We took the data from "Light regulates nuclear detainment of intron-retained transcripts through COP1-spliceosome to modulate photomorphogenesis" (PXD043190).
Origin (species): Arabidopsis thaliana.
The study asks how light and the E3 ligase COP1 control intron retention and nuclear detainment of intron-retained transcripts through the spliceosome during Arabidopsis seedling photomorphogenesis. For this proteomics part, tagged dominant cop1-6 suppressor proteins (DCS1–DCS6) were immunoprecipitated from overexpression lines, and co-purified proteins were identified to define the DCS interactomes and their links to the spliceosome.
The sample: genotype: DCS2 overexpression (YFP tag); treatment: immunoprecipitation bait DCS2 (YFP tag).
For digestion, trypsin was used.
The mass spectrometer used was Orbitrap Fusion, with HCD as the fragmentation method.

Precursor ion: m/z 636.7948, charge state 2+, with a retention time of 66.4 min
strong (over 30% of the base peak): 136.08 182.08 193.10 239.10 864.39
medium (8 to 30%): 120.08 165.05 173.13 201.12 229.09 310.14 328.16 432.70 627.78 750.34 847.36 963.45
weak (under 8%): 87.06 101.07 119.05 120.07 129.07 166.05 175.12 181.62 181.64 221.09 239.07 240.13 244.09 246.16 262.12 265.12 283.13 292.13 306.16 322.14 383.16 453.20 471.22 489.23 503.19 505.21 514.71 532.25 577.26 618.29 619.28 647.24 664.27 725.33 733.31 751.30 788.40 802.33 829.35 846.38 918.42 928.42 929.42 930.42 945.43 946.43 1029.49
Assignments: 182.08 (y1), 239.10 (y2), 310.14 (y3), 928.42 (y9), 201.12 (b2), 489.23 (b6), 750.34 (b8), 864.39 (b9), 963.45 (b10), 221.09 (y2-H2O), 292.13 (y3-H2O), 240.13 (b3-H2O), 471.22 (b6-H2O), 618.29 (b7-H2O), 846.38 (b9-H2O), 847.36 (b9-NH3), 945.43 (b10-H2O), 946.43 (b10-NH3), 173.13 (a2), 101.07 (int. AG-CO), 129.07 (int. AG), 229.09 (int. NN), 262.12 (int. FN), 328.16 (int. NNV), 87.06 (immonium N), 120.08 (immonium F), 136.08 (immonium Y)
Best candidate: LSGSSGFNNVAGY
How sure: very strong, 99%
Elemental formula: C55H81N15O20; Calculated monoisotopic mass: 1271.5782 Da; Backbone bonds with an ion: 8 of 12; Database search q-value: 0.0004; Termini: one end was not made by the enzyme